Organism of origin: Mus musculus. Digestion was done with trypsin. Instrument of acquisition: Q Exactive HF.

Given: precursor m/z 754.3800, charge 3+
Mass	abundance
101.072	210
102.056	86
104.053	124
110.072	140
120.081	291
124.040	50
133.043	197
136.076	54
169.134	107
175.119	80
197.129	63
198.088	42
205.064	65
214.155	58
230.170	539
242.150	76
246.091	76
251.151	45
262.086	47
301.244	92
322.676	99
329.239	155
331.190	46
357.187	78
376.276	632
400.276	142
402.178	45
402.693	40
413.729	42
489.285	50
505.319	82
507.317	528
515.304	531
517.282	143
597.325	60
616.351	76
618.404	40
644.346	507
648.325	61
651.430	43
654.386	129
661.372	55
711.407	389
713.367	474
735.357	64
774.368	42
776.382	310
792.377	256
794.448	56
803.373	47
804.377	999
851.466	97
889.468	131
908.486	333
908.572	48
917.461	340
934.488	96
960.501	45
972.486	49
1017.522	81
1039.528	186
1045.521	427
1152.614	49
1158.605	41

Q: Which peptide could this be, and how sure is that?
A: (tmt)-VADEC(cam)IQIMGGM(ox)GFMK(tmt) (0.90); alternatively (tmt)-VADEC(cam)IQIM(ox)GGMGFMK(tmt) (0.05)

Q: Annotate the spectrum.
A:
376.28	y1
507.32	y2
654.39	y3
711.41	y4
972.49	y7
329.24	b1
400.28	b2
515.30	b3
644.35	b4
804.38	b5
917.46	b6
1045.52	b7
1158.61	b8
794.45	y5-CH4SO
851.47	y6-CH4SO
908.49	y7-CH4SO
1039.53	y8-CH4SO
1152.61	y9-CH4SO
301.24	a1
616.35	a4
776.38	a5
889.47	a6
1017.52	a7
205.06	internal GM(ox)
214.16	internal IQ-CO
242.15	internal IQ
246.09	internal MGG
262.09	internal GGM(ox)
402.18	internal C(cam)IQ
101.07	immonium Q
102.06	immonium E
104.05	immonium M
120.08	immonium F
133.04	immonium C(cam)
230.17	cleaved tag

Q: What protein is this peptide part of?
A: Very long-chain specific acyl-CoA dehydrogenase, mitochondrial (Acadvl, P50544), residues 430 to 445.

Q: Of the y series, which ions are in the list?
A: y1, y2, y3, y4 and y7.

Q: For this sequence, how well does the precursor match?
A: Calculated m/z 754.3783 implies an error of +2.3 ppm.

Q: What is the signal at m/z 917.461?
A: The signal at m/z 917.461 is annotated b6: the first 6 residues (VADECI), charge 1+.